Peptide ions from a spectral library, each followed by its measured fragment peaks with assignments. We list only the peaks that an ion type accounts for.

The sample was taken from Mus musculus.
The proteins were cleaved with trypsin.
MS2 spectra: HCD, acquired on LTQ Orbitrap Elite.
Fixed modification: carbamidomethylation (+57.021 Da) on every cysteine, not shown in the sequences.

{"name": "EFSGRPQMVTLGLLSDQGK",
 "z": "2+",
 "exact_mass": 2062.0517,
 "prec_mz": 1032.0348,
 "peaks": [[129.102,32,"y1-H2O"],[147.112,17,"y1"],[204.134,66,"y2"],[314.183,42,"y3-H2O"],[315.166,80,"y3-NH3"],[332.193,76,"y3"],[447.220,46,"y4"],[517.227,13,"y5-NH3"],[534.252,99,"y5"],[558.269,11,"b10-H2O++"],[577.273,45,"b5"],[647.336,54,"y6"],[652.327,37,"b12++"],[743.386,13,"y7-NH3"],[817.440,50,"y8"],[930.528,21,"y9"],[933.425,24,"b8"],[958.988,12,"b18++"],[967.513,27,"y18++"],[1023.025,92,"prec-H2O++"],[1133.540,30,"b10"],[1218.625,22,"a11"],[1246.619,48,"b11"],[1303.645,48,"b12"],[1388.734,38,"a13"],[1416.727,62,"b13"],[1486.789,23,"y14"],[1501.815,46,"a14"],[1529.813,59,"b14"],[1616.835,24,"b15"],[1713.859,12,"b16-H2O"],[1731.872,100,"b16"],[1859.921,17,"b17"]]}
Confidence: high, 99%

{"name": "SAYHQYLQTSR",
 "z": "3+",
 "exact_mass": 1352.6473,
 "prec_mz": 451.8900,
 "peaks": [[131.081,61,"a2"],[136.076,47,"immonium Y"],[159.076,23,"b2"],[175.119,47,"y1"],[262.151,15,"y2"],[273.135,11,"int(YH-CO)"],[301.130,42,"int(YH)"],[363.199,71,"y3"],[429.189,18,"int(YHQ)"],[459.198,11,"b4"],[473.247,21,"y4-H2O"],[474.233,41,"y4-NH3"],[491.258,100,"y4"],[516.766,21,"y8++"],[587.258,34,"b5"],[589.786,11,"y9-NH3++"],[604.344,25,"y5"],[750.323,52,"b6"],[767.405,19,"y6"],[863.406,10,"b7"],[878.438,14,"y7-NH3"],[895.462,32,"y7"]]}
Confidence: high, 99%

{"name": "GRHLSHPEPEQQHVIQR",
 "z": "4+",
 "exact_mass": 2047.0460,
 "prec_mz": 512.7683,
 "peaks": [[175.119,13,"y1"],[199.108,21,"int(PE-CO)"],[227.103,24,"int(PE)"],[326.699,12,"y5++"],[335.681,10,"b6-H2O++"],[344.686,19,"b6++"],[416.262,39,"y3"],[454.238,47,"y11+++"],[457.734,26,"b8++"],[508.513,43,"prec-NH3++++"],[508.764,31,"prec-NH3++++ M+1"],[515.330,35,"y4"],[551.304,20,"b5"],[562.267,13,"b10-NH3++"],[567.805,100,"y9++"],[570.781,15,"b10++"],[623.322,11,"y10-H2O++"],[634.811,15,"b11++"],[652.389,21,"y5"],[660.367,10,"a6"],[680.852,30,"y11++"],[688.363,60,"b6"],[698.840,26,"b12++"]]}
Confidence: high, 99%